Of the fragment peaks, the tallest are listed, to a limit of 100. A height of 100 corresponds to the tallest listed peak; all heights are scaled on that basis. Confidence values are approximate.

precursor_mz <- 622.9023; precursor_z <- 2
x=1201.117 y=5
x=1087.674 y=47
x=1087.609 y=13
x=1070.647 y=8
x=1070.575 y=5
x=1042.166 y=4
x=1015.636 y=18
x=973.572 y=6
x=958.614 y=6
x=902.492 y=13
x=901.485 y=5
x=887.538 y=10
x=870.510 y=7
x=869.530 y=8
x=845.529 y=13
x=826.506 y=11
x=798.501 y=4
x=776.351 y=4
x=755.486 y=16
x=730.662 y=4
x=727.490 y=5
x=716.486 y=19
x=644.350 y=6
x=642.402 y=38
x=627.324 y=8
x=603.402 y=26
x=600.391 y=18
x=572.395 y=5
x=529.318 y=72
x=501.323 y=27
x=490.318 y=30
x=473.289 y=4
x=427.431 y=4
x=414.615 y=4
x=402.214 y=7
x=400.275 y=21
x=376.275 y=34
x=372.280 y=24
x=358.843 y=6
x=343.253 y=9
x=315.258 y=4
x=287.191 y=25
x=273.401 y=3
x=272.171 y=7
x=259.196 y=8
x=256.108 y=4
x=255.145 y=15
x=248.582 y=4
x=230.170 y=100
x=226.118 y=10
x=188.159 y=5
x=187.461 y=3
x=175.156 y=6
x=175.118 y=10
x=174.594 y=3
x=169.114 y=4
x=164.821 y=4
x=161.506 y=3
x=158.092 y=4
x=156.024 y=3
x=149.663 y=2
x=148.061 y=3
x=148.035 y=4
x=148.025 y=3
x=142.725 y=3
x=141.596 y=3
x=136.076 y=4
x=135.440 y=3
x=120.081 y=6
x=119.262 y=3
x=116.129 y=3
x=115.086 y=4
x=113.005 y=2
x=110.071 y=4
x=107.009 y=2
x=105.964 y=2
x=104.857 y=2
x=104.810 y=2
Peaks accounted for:
ion	m/z
y1	376.275
y2	490.318
y3	603.402
y4	716.486
y5	845.529
y6	958.614
b1	287.191
b2	400.275
b3	529.318
b4	642.402
b5	755.486
b6	869.530
y2-NH3	473.289
a1	259.196
a2	372.280
a3	501.323
a5	727.490
tag ion	230.170
Potential peptides:
* [+229.1629]-GIEILNK[+229.1629] - 0.99
Modifications: a TMT 6/10/11-plex tag on the N-terminus and a TMT 6/10/11-plex tag on K7
Elemental formula: C51[13C]8H103N11[15N]2O15
Calculated monoisotopic mass: 1243.7906 Da
Precursor mass error: -0.4 ppm
Explained intensity: 56%
Source protein: Inter-alpha-trypsin inhibitor heavy chain H1 (Itih1, Q61702)

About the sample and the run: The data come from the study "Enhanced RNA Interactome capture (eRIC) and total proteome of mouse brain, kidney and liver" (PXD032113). The biological material was derived from Mus musculus. Ex vivo enhanced RNA interactome capture (eRIC) was used to define the RNA-bound proteomes of mouse brain, kidney and liver, comparing UV-crosslinked organ cryosections with non-crosslinked controls and with the total proteome input. Sample details: strain: C57BL/6J; genotype: wild type. Digest: trypsin. Instrument used: Orbitrap Fusion Lumos.